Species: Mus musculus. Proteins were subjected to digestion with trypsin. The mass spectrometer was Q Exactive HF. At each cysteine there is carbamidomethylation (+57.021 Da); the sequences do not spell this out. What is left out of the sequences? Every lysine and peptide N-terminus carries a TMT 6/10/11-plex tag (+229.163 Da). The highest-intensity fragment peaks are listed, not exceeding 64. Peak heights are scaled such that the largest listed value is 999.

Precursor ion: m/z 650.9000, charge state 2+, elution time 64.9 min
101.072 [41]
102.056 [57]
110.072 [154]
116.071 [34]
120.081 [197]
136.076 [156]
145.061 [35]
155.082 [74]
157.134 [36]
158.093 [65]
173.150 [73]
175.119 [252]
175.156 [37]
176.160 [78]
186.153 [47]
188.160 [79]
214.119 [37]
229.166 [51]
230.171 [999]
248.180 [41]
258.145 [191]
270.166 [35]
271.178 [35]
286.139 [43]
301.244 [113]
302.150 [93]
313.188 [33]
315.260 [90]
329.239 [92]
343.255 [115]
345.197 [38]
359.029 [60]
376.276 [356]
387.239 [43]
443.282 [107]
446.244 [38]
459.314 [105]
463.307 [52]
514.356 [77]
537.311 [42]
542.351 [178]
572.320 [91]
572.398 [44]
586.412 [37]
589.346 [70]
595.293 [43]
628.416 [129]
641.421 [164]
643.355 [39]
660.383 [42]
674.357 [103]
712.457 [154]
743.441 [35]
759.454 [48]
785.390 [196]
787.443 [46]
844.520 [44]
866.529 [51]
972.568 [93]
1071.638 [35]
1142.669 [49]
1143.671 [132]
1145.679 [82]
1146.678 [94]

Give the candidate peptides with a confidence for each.
VNVVAPGFIR
Confidence in the match: 90%
Lower-ranked matches: none close

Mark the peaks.
120.08: imm(F)
158.09: y1-NH3
175.12: y1
230.17: cleaved tag
271.18: y2-NH3
301.24: a1
302.15: internal PGF
313.19: internal NVV
329.24: b1
443.28: b2
514.36: a3
542.35: b3
572.32: y5-NH3
589.35: y5
641.42: b4
643.36: y6-NH3
660.38: y6
712.46: b5
759.45: y7
866.53: b7
972.57: y9

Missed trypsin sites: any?
Missed sites: 0.

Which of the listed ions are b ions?
b1, b2, b3, b4, b5 and b7.

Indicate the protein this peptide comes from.
3-oxoacyl-[acyl-carrier-protein] reductase (Cbr4, Q91VT4), residues 172 to 181.

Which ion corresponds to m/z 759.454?
You are looking at y7 at m/z 759.454, which corresponds to the last 7 residues (VAPGFIR), charge 1+.